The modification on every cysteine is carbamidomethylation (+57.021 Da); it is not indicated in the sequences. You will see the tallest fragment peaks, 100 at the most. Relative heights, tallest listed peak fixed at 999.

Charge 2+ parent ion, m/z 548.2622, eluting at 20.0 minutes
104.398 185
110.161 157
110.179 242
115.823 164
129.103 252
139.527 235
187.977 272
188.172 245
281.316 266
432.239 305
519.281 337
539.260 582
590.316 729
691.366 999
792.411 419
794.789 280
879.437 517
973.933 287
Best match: ESSTTADKEK (99%)
Modified residues: none | Molecular formula: C43H74N12O21 | Precursor error: +0.6 ppm | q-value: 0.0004 | Neutral mass: 1094.510 Da
Fragment matches:
519.281: y4
590.316: y5
691.366: y6
792.411: y7
879.437: y8
129.103: y1-H2O
539.260: precursor-H2O^2

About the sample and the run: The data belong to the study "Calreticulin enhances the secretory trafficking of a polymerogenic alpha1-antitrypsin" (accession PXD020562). Species of origin: Homo sapiens. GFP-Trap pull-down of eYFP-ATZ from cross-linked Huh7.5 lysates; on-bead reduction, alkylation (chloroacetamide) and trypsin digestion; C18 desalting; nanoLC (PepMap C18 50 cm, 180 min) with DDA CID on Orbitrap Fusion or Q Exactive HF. Cleaved with trypsin. These are HCD spectra.